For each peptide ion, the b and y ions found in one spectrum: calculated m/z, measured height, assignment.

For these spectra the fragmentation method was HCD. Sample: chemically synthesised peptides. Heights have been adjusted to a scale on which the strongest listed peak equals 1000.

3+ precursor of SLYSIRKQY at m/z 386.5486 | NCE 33
'182.081': 220 = y1
'201.123': 120 = b2
'310.140': 20 = y2
'354.214': 30 = y5²⁺
'364.187': 20 = b3
'397.730': 360 = y6²⁺
'438.235': 50 = y3
'479.261': 340 = y7²⁺
'535.803': 30 = y8²⁺
'594.336': 160 = y4
'707.420': 290 = y5
'794.452': 1000 = y6
'957.515': 90 = y7

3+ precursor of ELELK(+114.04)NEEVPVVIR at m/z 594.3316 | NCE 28
'175.119': 20 = y1
'243.134': 40 = b2
'288.203': 20 = y2
'292.200': 390 = y5²⁺
'341.734': 20 = y6²⁺
'372.177': 30 = b3
'387.271': 90 = y3
'485.261': 20 = b4
'486.340': 60 = y4
'550.267': 20 = b8²⁺
'583.393': 1000 = y5
'648.867': 30 = y10²⁺
'682.461': 90 = y6
'705.409': 30 = y11²⁺
'727.398': 20 = b5
'769.930': 30 = y12²⁺
'811.504': 60 = y7
'940.546': 20 = y8
'1054.589': 30 = y9
'1099.527': 60 = b8
'1198.595': 30 = b9

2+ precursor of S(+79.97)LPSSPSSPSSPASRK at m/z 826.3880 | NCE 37
'281.090': 20 = b2
'303.214': 20 = y2
'378.142': 20 = b3
'390.246': 20 = y3
'415.230': 50 = y8²⁺
'458.746': 50 = y9²⁺
'461.283': 10 = y4
'502.262': 20 = y10²⁺
'550.788': 240 = y11²⁺
'558.336': 190 = y5
'594.304': 160 = y12²⁺
'637.820': 50 = y13²⁺
'645.368': 70 = y6
'686.347': 510 = y14²⁺
'732.400': 60 = y7
'742.889': 30 = y15²⁺
'829.453': 650 = y8
'916.485': 210 = y9
'1003.517': 180 = y10
'1100.569': 1000 = y11
'1187.601': 220 = y12
'1274.634': 290 = y13
'1371.686': 110 = y14

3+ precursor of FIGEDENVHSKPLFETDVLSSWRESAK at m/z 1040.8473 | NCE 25
'932.976': 125 = y16²⁺
'1029.494': 125 = b18²⁺
'1040.539': 1000 = y18²⁺
'1109.069': 125 = y19²⁺

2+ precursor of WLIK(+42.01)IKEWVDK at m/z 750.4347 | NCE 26
'147.113': 350 = y1
'262.140': 420 = y2
'300.171': 580 = b2
'361.208': 80 = y3
'413.255': 80 = b3
'544.311': 680 = y8²⁺
'547.287': 100 = y4
'583.360': 270 = b4
'600.853': 1000 = y9²⁺
'657.395': 240 = y10²⁺
'676.330': 200 = y5
'677.382': 80 = b10²⁺
'696.444': 90 = b5
'804.425': 370 = y6
'917.509': 360 = y7
'953.582': 180 = b7
'1087.615': 680 = y8
'1139.661': 110 = b8
'1200.699': 560 = y9
'1238.730': 350 = b9
'1353.757': 270 = b10